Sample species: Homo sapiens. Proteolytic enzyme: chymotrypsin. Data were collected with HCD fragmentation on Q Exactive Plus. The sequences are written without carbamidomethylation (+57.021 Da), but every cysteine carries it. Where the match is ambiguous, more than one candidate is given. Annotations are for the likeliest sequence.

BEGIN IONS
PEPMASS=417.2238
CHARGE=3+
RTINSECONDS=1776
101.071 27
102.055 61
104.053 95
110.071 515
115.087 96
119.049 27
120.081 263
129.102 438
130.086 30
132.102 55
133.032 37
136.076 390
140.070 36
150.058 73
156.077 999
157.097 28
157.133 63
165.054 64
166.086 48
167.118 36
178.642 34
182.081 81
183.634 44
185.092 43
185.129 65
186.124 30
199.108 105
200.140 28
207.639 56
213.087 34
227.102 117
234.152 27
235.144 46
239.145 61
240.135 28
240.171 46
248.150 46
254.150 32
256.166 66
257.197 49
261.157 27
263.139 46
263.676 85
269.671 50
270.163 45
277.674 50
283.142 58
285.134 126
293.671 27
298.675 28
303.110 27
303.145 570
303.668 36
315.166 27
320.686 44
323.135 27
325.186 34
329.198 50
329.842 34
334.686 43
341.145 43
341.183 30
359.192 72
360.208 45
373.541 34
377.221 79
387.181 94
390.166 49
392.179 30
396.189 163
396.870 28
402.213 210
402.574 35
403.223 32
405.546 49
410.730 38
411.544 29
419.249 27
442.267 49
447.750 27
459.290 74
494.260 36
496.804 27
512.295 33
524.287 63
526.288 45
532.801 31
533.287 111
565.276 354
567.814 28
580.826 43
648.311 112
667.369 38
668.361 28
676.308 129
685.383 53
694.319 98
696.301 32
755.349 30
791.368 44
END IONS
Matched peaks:
102.055: Imm-E
110.071: Imm-H
120.081: Imm-F
129.102: b2^2+
136.076: Imm-Y
156.077: y1
199.108: int(TP)
227.102: int(PE)
235.144: int(YV-CO)
240.171: b2-NH3
257.197: b2
263.139: int(YV)
269.671: b5-H2O^2+
270.163: b5-NH3^2+
283.142: y4^2+
285.134: y2-H2O
303.145: y2
334.686: b6-NH3^2+
387.181: y6-H2O^2+
390.166: int(PEY)
392.179: int(EYV)
396.189: y6^2+
402.213: y3
411.544: precursor-NH3^3+
442.267: b4-NH3
459.290: b4
565.276: y4
668.361: b6-NH3
676.308: y5-H2O
685.383: b6
694.319: y5
791.368: y6
Top hit: KKTTPEYVFH, very strong, 99%
Elemental formula: C59H88N14O16
Monoisotopic mass: 1248.6503 Da
Bonds covered: 7 of 9
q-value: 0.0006
Measured neutral mass: 1248.650 Da
Cleavage: one end was not made by the enzyme
Order not shown by the fragments: none